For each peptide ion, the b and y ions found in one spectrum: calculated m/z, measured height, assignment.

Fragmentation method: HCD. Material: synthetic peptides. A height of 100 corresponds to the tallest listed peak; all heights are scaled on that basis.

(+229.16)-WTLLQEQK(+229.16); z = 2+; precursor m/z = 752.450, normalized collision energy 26
376.276/43 [y1]
416.250/76 [b1]
504.334/67 [y2]
517.297/47 [b2]
630.381/69 [b3]
633.377/45 [y3]
761.435/77 [y4]
871.524/39 [b5]
874.520/68 [y5]
987.604/52 [y6]
1000.567/56 [b6]
1088.651/100 [y7]
1128.625/23 [b7]

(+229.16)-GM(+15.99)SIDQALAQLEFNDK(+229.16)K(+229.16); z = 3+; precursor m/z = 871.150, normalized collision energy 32
287.192/5 [b1]
367.270/100 [y2 2+]
376.276/20 [y1]
424.784/6 [y3 2+]
434.227/4 [b2]
481.805/10 [y4 2+]
521.259/2 [b3]
555.340/29 [y5 2+]
619.861/11 [y6 2+]
634.343/9 [b4]
676.403/16 [y7 2+]
733.534/15 [y2]
740.432/15 [y8 2+]
749.370/20 [b5]
775.951/18 [y9 2+]
832.493/11 [y10 2+]
848.561/7 [y3]
868.011/9 [y11 2+]
877.429/8 [b6]
932.041/31 [y12 2+]
948.466/22 [b7]
962.604/15 [y4]
989.554/10 [y13 2+]
1046.096/13 [y14 2+]
1061.550/12 [b8]
1089.612/10 [y15 2+]
1109.672/20 [y5]
1132.587/12 [b9]
1163.130/2 [y16 2+]
1238.714/20 [y6]
1260.646/7 [b10]
1351.799/12 [y7]
1373.730/2 [b11]
1479.857/4 [y8]
1502.772/3 [b12]
1550.894/8 [y9]
1878.911/5 [b15]

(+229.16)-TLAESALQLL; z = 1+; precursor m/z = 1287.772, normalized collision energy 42
132.102/2 [y1]
331.218/100 [b1]
444.302/78 [b2]
515.339/64 [b3]
644.382/77 [b4]
731.414/67 [b5]
802.451/25 [b6]
915.535/6 [b7]
1043.593/1 [b8]

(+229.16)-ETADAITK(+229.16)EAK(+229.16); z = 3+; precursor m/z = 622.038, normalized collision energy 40
359.213/54 [b1]
376.276/38 [y1]
447.313/41 [y2]
460.260/18 [b2]
467.310/10 [y4 2+]
517.834/17 [y5 2+]
531.298/13 [b3]
574.376/8 [y6 2+]
576.355/26 [y3]
609.895/52 [y7 2+]
644.879/8 [b8 2+]
646.325/100 [b4]
667.408/7 [y8 2+]
702.927/10 [y9 2+]
709.401/18 [b9 2+]
717.362/46 [b5]
744.919/9 [b10 2+]
753.451/24 [y10 2+]
830.446/18 [b6]
931.493/7 [b7]
933.613/6 [y4]
1034.661/8 [y5]

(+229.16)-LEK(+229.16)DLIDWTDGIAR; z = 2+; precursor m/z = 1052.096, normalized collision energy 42
175.119/36 [y1]
246.156/7 [y2]
343.254/14 [b1]
416.262/100 [y4]
472.297/13 [b2]
531.289/4 [y5]
632.336/4 [y6]
643.392/18 [b7 2+]
818.416/43 [y7]
829.555/5 [b3]
844.469/5 [b10 2+]
872.980/4 [b11 2+]
933.442/2 [y8]
944.582/22 [b4]
1057.666/5 [b5]
1159.611/8 [y10]
1170.750/4 [b6]
1285.777/5 [b7]

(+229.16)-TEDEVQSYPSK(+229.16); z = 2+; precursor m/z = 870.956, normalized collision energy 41
331.218/18 [b1]
376.276/35 [y1]
460.260/20 [b2]
463.308/12 [y2]
560.361/100 [y3]
575.287/90 [b3]
704.330/77 [b4]
723.424/18 [y4]
803.398/35 [b5]
810.456/13 [y5]
931.457/32 [b6]
938.514/6 [y6]
1018.489/20 [b7]
1037.583/3 [y7]
1166.625/2 [y8]
1181.552/4 [b8]
1281.652/1 [y9]

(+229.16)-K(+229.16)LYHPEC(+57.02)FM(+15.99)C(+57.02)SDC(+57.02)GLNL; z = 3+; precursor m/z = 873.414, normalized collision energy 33
132.102/6 [y1]
246.145/38 [y2]
350.760/5 [b2 2+]
432.291/15 [b3 2+]
500.821/100 [b4 2+]
549.347/3 [b5 2+]
587.428/18 [b1]
613.869/48 [b6 2+]
693.884/32 [b7 2+]
700.512/10 [b2]
767.418/49 [b8 2+]
840.936/66 [b9 2+]
863.576/28 [b3]
920.951/10 [b10 2+]
964.467/6 [b11 2+]
1000.634/58 [b4]
1021.981/37 [b12 2+]
1101.996/5 [b13 2+]
1130.507/30 [b14 2+]
1187.049/7 [b15 2+]
1226.730/4 [b6]

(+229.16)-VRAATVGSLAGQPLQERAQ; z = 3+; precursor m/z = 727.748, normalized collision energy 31
147.076/2 [y1]
218.114/2 [y2]
364.734/2 [b5 2+]
374.215/6 [y3]
414.269/3 [b6 2+]
421.230/31 [y7 2+]
442.779/7 [b7 2+]
485.259/2 [y8 2+]
486.295/37 [b8 2+]
503.257/10 [y4]
542.837/50 [b9 2+]
578.356/57 [b10 2+]
606.867/31 [b11 2+]
627.414/1 [b4]
631.316/19 [y5]
670.896/66 [b12 2+]
719.422/2 [b13 2+]
744.400/12 [y6]
775.964/3 [b14 2+]
827.530/3 [b6]
839.994/3 [b15 2+]
841.453/100 [y7]
884.552/4 [b7]
969.511/5 [y8]
971.584/12 [b8]
982.566/1 [b17 2+]
1026.533/27 [y9]
1084.668/6 [b9]
1097.570/15 [y10]
1155.705/5 [b10]
1210.654/1 [y11]
1212.726/9 [b11]
1340.785/7 [b12]
1354.707/2 [y13]

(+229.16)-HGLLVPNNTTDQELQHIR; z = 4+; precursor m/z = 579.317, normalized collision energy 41
175.119/18 [y1]
184.118/2 [b1 2+]
212.629/6 [b2 2+]
213.135/2 [y3 2+]
269.171/11 [b3 2+]
288.203/12 [y2]
325.713/7 [b4 2+]
333.706/1 [y5 2+]
367.229/11 [b1]
424.251/42 [b2]
425.262/27 [y3]
462.257/1 [y7 2+]
519.770/1 [y8 2+]
537.335/100 [b3]
553.320/19 [y4]
570.294/1 [y9 2+]
650.419/60 [b4]
666.405/18 [y5]
749.487/11 [b5]
795.447/12 [y6]
889.463/2 [y15 2+]
923.506/15 [y7]
1038.533/11 [y8]
1139.580/10 [y9]
1240.628/4 [y10]
1354.671/3 [y11]
1468.714/1 [y12]

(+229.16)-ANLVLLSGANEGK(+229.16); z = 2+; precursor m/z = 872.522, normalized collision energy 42
301.207/41 [b1]
376.276/15 [y1]
415.250/100 [b2]
433.297/37 [y2]
528.334/83 [b3]
562.340/10 [y3]
627.403/60 [b4]
676.383/8 [y4]
740.487/28 [b5]
747.420/4 [y5]
804.441/9 [y6]
853.571/7 [b6]
891.473/12 [y7]
940.603/2 [b7]
997.624/1 [b8]
1004.557/6 [y8]
1117.641/6 [y9]
1216.710/2 [y10]

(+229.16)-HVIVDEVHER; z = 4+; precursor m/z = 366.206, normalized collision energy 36
175.119/45 [y1]
184.118/12 [b1 2+]
221.114/20 [y3 2+]
233.652/2 [b2 2+]
270.648/5 [y4 2+]
290.194/4 [b3 2+]
304.162/22 [y2]
367.229/100 [b1]
392.683/3 [y6 2+]
397.242/2 [b5 2+]
441.220/39 [y3]
442.217/9 [y7 2+]
466.298/50 [b2]
540.289/23 [y4]
579.382/13 [b3]
669.331/23 [y5]
784.358/46 [y6]
793.477/7 [b5]
883.427/11 [y7]

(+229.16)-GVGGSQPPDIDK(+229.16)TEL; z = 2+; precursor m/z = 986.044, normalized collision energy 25
386.260/15 [b2]
443.282/10 [b3]
500.303/6 [b4]
587.335/13 [b5]
628.850/9 [y9 2+]
715.394/100 [b6]
719.450/69 [y4]
805.451/29 [b12 2+]
834.477/8 [y5]
855.975/28 [b13 2+]
920.496/85 [b14 2+]
947.561/58 [y6]
1024.526/57 [b9]
1159.641/10 [y8]
1252.637/55 [b11]
1256.694/98 [y9]
1528.806/7 [y12]
1585.827/11 [y13]

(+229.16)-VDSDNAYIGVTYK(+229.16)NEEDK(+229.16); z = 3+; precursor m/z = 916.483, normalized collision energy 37
329.239/34 [b1]
376.276/100 [y1]
444.266/66 [b2]
491.303/19 [y2]
531.298/8 [b3]
610.848/13 [y6 2+]
620.345/19 [y3]
646.325/56 [b4]
692.380/14 [y7 2+]
742.904/24 [y8 2+]
749.388/11 [y4]
760.367/31 [b5]
792.438/6 [y9 2+]
820.948/23 [y10 2+]
831.405/51 [b6]
863.431/24 [y5]
877.490/10 [y11 2+]
943.009/8 [b13 2+]
959.022/9 [y12 2+]
994.468/44 [b7]
1000.030/5 [b14 2+]
1051.562/12 [y14 2+]
1064.552/7 [b15 2+]
1107.552/17 [b8]
1129.073/3 [b16 2+]
1152.592/7 [y16 2+]
1164.573/13 [b9]
1186.587/11 [b17 2+]
1210.105/6 [y17 2+]
1220.689/6 [y6]
1263.642/8 [b10]
1364.690/3 [b11]
1383.752/5 [y7]
1484.800/10 [y8]
1640.890/5 [y10]